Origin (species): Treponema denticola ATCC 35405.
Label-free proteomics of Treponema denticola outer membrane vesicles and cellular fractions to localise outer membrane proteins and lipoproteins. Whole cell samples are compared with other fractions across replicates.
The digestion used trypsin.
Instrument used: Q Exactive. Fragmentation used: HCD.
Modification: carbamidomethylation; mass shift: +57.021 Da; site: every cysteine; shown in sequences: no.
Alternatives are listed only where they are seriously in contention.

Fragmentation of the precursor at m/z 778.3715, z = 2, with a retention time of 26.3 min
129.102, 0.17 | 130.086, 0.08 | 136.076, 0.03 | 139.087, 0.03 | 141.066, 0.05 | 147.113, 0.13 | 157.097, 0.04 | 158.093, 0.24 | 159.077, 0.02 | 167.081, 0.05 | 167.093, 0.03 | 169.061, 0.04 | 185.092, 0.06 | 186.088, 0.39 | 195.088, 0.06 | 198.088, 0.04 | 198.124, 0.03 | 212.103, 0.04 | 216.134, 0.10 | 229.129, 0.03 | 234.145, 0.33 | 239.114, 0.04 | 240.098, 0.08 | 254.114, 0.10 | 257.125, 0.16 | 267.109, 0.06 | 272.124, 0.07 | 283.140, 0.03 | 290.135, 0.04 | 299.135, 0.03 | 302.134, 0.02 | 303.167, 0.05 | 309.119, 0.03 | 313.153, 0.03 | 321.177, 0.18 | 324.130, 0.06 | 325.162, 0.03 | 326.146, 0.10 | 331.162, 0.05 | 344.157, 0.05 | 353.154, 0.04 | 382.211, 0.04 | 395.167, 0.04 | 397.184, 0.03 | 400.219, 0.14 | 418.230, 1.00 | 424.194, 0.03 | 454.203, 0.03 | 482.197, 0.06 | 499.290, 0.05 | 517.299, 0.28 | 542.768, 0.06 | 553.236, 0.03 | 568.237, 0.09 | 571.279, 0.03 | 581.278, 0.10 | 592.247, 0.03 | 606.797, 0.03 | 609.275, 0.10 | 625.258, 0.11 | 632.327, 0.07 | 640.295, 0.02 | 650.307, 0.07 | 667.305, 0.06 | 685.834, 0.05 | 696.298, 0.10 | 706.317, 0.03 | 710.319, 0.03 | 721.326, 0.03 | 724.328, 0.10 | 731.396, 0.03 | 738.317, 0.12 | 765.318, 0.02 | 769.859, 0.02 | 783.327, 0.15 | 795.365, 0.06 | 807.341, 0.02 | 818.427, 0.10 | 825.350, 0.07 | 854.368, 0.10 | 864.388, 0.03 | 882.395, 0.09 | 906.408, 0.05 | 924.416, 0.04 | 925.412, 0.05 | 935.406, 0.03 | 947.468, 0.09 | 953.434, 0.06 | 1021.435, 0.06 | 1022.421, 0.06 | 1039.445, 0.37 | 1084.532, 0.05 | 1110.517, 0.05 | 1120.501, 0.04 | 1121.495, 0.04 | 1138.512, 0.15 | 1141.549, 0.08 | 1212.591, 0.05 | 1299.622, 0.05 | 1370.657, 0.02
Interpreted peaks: 147.113 y1 +K | 234.145 y2 +S | 321.177 y3 +S | 418.230 y4 +P | 517.299 y5 +V | 632.327 y6 +D | 731.396 y7 +V | 818.427 y8 +S | 947.468 y9 +E | 1084.532 y10 +H | 542.768 y10^2+ | 1141.549 y11 +G | 571.279 y11^2+ | 1212.591 y12 +A | 606.797 y12^2+ | 1299.622 y13 +S | 650.307 y13^2+ | 1370.657 y14 +A | 685.834 y14^2+ | 186.088 b2 +NA | 257.125 b3 +A | 344.157 b4 +S | 609.275 b7 +AGH | 738.317 b8 +E | 825.350 b9 +S | 924.416 b10 +V | 1039.445 b11 +D | 1138.512 b12 +V | 129.102 y1-18 | 130.086 y1-17 | 216.134 y2-18 | 303.167 y3-18 | 400.219 y4-18 | 499.290 y5-18 | 169.061 b2-17 | 239.114 b3-18 | 240.098 b3-17 | 326.146 b4-18 | 397.184 b5-18 | 454.203 b6-18 | 592.247 b7-17 | 807.341 b9-18 | 906.408 b10-18 | 1021.435 b11-18 | 1022.421 b11-17 | 1120.501 b12-18 | 1121.495 b12-17 | 158.093 a2 | 229.129 a3 | 581.278 a7 | 710.319 a8 | 1110.517 a12 | 769.859 parent-17^2+ | 141.066 AS-18 internal | 157.097 PS-28 internal | 159.077 AS internal | 167.081 PS-18 internal | 167.093 GH-28 internal | 185.092 PS internal | 195.088 GH internal | 254.114 PSS-18 internal | 267.109 HE internal | 272.124 PSS internal | 302.134 SVD internal | 324.130 GHE internal | 353.154 SAGH internal | 395.167 AGHE internal
Likeliest peptide: NAASAGHESVDVPSSK, 0.99
PTMs: none; Elemental formula: C63H102N20O26; Monoisotopic mass: 1554.7274 Da; Mass error: +0.7 ppm; Matched intensity: 79%; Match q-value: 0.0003; Protein match: Small ribosomal subunit protein uS8 (rpsH, Q73PL8); Organism: Treponema denticola; Neutral mass: 1554.728 Da; Order not fixed by the main ion series: N1-A2